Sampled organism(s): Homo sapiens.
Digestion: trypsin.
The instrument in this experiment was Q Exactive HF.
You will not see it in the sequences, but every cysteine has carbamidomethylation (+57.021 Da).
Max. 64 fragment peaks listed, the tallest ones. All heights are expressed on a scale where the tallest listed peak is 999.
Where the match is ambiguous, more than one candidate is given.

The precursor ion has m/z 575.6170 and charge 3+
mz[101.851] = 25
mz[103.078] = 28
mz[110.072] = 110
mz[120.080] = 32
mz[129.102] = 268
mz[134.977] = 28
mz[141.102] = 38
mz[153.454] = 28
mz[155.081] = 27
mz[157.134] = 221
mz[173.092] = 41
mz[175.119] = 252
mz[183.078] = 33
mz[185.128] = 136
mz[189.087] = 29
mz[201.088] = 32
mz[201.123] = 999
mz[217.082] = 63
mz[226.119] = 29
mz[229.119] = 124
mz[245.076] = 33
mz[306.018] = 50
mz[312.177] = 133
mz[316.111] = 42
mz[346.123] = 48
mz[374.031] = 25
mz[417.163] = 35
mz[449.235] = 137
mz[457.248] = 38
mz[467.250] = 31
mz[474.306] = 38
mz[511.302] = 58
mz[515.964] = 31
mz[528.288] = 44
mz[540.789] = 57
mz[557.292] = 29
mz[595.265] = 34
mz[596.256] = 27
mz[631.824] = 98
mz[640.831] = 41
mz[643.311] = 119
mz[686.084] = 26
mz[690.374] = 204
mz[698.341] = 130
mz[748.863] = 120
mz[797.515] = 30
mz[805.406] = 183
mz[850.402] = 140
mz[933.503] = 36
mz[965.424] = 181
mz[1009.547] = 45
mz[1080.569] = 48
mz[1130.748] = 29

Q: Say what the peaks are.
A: immonium H (110.072), immonium F (120.080), internal EA-CO (173.092), y1+ (175.119), internal EA-H2O (183.078), internal TD-CO (189.087), internal EA (201.088), a2+ (201.123), internal TD (217.082), b2+ (229.119), internal DE (245.076), y2+ (312.177), internal TDE (346.123), internal TDEA (417.163), y3+ (449.235), y7++ (467.250), y8++ (540.789), y10-H2O++ (631.824), y10++ (640.831), y5+ (690.374), y11++ (698.341), y12++ (748.863), y6+ (805.406), y7+ (933.503), y8+ (1080.569)

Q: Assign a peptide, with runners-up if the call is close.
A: DITDEAFKDQIHHR (almost certain)

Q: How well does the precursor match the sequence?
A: With a calculated m/z of 575.6165, the error comes to +0.8 ppm.

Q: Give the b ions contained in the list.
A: b2.

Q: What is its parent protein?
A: Formimidoyltransferase-cyclodeaminase (FTCD, O95954), residues 504 to 517.